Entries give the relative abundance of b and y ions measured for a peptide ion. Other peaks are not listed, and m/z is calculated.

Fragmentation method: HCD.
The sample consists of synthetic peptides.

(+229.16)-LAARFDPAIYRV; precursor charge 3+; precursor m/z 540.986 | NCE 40
274.187 2 y2
321.218 15 b4++
343.254 10 b1
359.716 2 y6++
394.753 2 b5++
414.291 13 b2
437.251 2 y3
452.266 100 b6++
485.328 7 b3
500.793 3 b7++
536.311 12 b8++
550.335 3 y4
592.853 4 b9++
621.372 5 y5
639.851 2 y11++
674.385 3 b10++
718.425 45 y6
903.525 1 b6
1071.615 1 b8

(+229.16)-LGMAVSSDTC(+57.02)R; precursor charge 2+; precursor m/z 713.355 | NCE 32
175.119 34 y1
335.150 5 y2
343.254 37 b1
400.276 19 b2
436.197 100 y3
531.316 24 b3
551.224 4 y4
602.353 35 b4
638.256 4 y5
701.422 34 b5
725.288 13 y6
788.454 14 b6
824.357 10 y7
875.486 7 b7
895.394 17 y8
990.513 68 b8
1026.434 8 y9
1083.456 45 y10
1091.560 10 b9
1251.591 11 b10

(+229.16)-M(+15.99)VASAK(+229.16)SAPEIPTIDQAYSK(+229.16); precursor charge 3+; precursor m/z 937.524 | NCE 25
376.276 7 y1
377.206 5 b1
463.308 10 y2
476.274 3 b2
531.823 6 b6++
547.311 2 b3
575.339 5 b7++
610.857 54 b8++
626.343 30 y9++
659.384 1 b9++
682.885 2 y10++
697.408 8 y4
723.905 30 b10++
780.447 100 b11++
795.932 12 y12++
825.467 23 y5
828.973 2 b12++
831.451 2 y13++
879.497 7 b13++
936.039 12 b14++
940.494 15 y6
993.553 30 b15++
1053.578 7 y7
1057.582 8 b16++
1089.115 2 y16++
1093.101 12 b17++
1132.631 5 y17++
1149.670 2 b7
1154.625 4 y8
1168.149 6 y18++
1174.632 4 b18++
1217.683 8 y19++
1218.148 10 b19++
1220.707 7 b8
1251.678 73 y9
1364.762 8 y10
1559.887 9 b11
1590.858 21 y12
1661.895 2 y13

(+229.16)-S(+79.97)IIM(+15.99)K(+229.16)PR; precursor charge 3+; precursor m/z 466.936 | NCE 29
175.119 13 y1
272.172 17 y2
315.218 17 y3++
388.736 37 y4++
397.169 21 b1
445.278 100 y5++
501.820 26 y6++
510.253 3 b2
564.319 26 b5++
612.845 3 b6++
623.337 21 b3
770.372 2 b4
776.465 2 y4

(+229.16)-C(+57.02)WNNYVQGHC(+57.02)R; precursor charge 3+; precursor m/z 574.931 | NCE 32
175.119 10 y1
236.608 6 y3++
265.119 5 y4++
329.148 7 y5++
335.150 12 y2
378.682 7 y6++
390.201 19 b1
460.214 4 y7++
472.209 10 y3
517.235 2 y8++
529.230 53 y4
576.280 13 b2
657.289 100 y5
690.323 26 b3
756.357 49 y6
804.366 80 b4
919.420 7 y7
967.429 26 b5
1033.463 2 y8
1066.498 7 b6
1194.556 1 b7

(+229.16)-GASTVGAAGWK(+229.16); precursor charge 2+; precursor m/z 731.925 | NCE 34
287.192 44 b1
358.229 43 b2
376.276 100 y1
445.261 44 b3
546.308 79 b4
562.355 34 y2
619.377 55 y3
645.377 40 b5
690.414 37 y4
702.398 64 b6
761.451 17 y5
773.435 63 b7
818.472 57 y6
844.473 33 b8
901.494 36 b9
917.541 18 y7
1018.588 14 y8
1087.573 12 b10
1105.620 18 y9

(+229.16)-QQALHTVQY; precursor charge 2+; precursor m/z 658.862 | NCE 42
182.081 4 y1
358.229 17 b1
404.237 10 b5++
454.761 6 b6++
486.287 51 b2
557.324 100 b3
670.409 82 b4
807.467 3 b5

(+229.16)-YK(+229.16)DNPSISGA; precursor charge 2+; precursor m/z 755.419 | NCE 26
147.076 1 y2
234.108 4 y3
347.193 2 y4
393.234 3 b1
531.277 10 y6
538.811 7 b5++
582.327 63 b6++
638.869 100 b7++
645.320 14 y7
682.385 63 b8++
710.895 26 b9++
750.491 1 b2
865.518 25 b3
979.561 12 b4
1117.605 3 y9
1163.646 4 b6
1276.730 3 b7

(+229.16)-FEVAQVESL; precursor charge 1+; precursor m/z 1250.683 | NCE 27
377.239 12 b1
506.281 36 b2
575.304 1 y5
605.350 56 b3
676.387 56 b4
745.409 1 y7
804.445 95 b5
874.452 2 y8
903.514 100 b6
1032.556 72 b7
1119.588 35 b8

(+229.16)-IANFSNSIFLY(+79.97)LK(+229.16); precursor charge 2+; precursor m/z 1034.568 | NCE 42
343.254 85 b1
376.276 100 y1
414.291 66 b2
489.360 46 y2
528.334 72 b3
675.403 28 b4
732.389 31 y3
762.435 24 b5
845.474 19 y4
876.478 28 b6
963.510 34 b7
992.542 29 y5
1076.594 24 b8
1223.662 20 b9
1336.746 11 b10

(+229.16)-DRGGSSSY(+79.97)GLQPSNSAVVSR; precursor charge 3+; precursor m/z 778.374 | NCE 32
175.119 4 y1
251.153 2 b2++
262.151 4 y2
279.664 1 b3++
308.174 2 b4++
345.197 3 b1
351.690 4 b5++
361.219 5 y3
395.206 6 b6++
438.722 5 b7++
458.746 23 y9++
460.288 4 y4
501.298 1 b2
522.775 1 y10++
531.325 4 y5
560.237 5 b8++
588.748 18 b9++
618.357 6 y6
645.290 33 b10++
709.319 100 b11++
732.400 8 y7
757.846 1 b12++
819.432 9 y8
858.383 2 b14++
876.437 1 b7
901.899 2 b15++
916.485 81 y9
937.418 2 b16++
986.952 3 b17++
994.963 3 y19++
1036.486 1 b18++
1044.543 10 y10
1080.002 1 b19++
1157.627 2 y11
1176.488 2 b9
1214.649 3 y12
1289.573 7 b10
1417.631 9 b11
1457.678 1 y13
1544.710 2 y14

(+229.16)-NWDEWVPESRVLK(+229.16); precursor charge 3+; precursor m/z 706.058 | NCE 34
376.276 17 y1
416.284 100 y5++
529.332 17 y7++
645.319 33 b3
671.906 33 y9++
736.427 50 y10++
774.362 33 b4
960.441 17 b5